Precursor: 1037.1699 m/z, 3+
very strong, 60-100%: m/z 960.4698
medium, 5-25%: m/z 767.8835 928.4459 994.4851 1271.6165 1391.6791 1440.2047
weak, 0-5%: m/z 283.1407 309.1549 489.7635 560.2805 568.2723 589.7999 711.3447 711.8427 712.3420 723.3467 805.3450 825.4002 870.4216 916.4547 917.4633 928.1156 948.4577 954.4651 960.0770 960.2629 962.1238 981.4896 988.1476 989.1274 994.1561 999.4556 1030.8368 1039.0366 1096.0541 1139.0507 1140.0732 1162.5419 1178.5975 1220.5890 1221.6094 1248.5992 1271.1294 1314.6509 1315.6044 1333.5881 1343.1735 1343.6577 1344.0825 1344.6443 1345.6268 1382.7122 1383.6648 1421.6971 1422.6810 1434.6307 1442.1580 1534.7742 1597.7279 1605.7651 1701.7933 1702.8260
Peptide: GATPPGSTYSDLQAIDIGADAEEGRYGGAIR with an M+1 precursor
Assignment confidence: 90%
Modified residues: none; Elemental formula: C132H206N38O49; Intensity explained: 67%
Peaks accounted for:
* 960.4698 = y28+++
* 1391.6791 = y27++
* 994.4851 = y29+++ isotope
* 1440.2047 = y28++
* 767.8835 = y15++
* 589.7999 = y11++
* 1139.0507 = y22++
* 994.1561 = y29+++
* 1220.5890 = y23++
* 1271.1294 = y24++
* 309.1549 = b4-H2O
* 1343.1735 = y26++
* 825.4002 = y16++
* 917.4633 = y18++
* 1030.8368 = p-H2O+++
* 568.2723 = b7
* 1314.6509 = y25++
* 1178.5975 = y11
* 981.4896 = y19++
* 1421.6971 = y14
* 1534.7742 = y15
* 712.3420 = y14++ 2nd isotope
* 711.8427 = y14++ isotope
* 711.3447 = y14++
* 489.7635 = y9++

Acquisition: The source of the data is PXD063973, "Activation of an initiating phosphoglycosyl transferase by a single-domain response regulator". Sample: Myxococcus xanthus DK 1622. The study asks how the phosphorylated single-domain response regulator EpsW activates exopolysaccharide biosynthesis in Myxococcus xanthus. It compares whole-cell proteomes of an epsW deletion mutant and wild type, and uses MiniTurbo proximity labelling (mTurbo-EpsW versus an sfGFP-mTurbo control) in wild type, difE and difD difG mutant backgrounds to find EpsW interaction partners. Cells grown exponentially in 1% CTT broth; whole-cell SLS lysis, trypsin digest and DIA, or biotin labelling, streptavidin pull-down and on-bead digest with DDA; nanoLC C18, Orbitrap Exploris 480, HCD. Peptides were generated by digestion with trypsin. Spectra from Orbitrap Exploris 480, fragmentation method HCD.